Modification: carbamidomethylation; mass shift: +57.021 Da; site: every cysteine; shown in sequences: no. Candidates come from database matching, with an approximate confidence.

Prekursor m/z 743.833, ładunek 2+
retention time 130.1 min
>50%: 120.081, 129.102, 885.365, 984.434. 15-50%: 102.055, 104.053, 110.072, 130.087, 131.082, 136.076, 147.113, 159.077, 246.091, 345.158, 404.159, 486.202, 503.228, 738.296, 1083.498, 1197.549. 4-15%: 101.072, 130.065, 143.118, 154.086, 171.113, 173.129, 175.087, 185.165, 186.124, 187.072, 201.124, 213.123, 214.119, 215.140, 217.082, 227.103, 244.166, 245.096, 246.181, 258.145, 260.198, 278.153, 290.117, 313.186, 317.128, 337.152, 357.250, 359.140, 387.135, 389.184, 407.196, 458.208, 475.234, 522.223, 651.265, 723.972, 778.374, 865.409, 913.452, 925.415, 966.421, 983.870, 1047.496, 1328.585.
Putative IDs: {"SAMNVVFSEDEMK": "confident, 99%"}
Mods: none | Formula: C62H99N15O23S2 | Bond coverage: 11 of 12 | Protein's organism: Homo sapiens | Precursor neutral mass: 1485.651 Da
Annotation: 984.434 [y8], 885.365 [y7], 120.081 [Imm-F], 129.102 [y1-H2O], 104.053 [Imm-M], 147.113 [y1], 738.296 [y6], 246.091 [internal MN], 503.228 [b5], 1083.498 [y9], 404.159 [b4], 130.087 [y1-NH3], 1197.549 [y10], 102.055 [Imm-E], 486.202 [b5-NH3], 159.077 [b2], 345.158 [internal MNV], 131.082 [a2], 214.119 [internal NV], 278.153 [y2], 522.223 [y4], 186.124 [internal NV-CO], 475.234 [a5], 407.196 [y3], 966.421 [y8-H2O], 290.117 [b3], 313.186 [internal NVV], 651.265 [y5], 217.082 [internal SE], 1328.585 [y11], 389.184 [y3-H2O], 387.135 [b4-NH3], 317.128 [internal AMN]

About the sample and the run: The biological material was derived from Homo sapiens. Precursor fragmentation: HCD.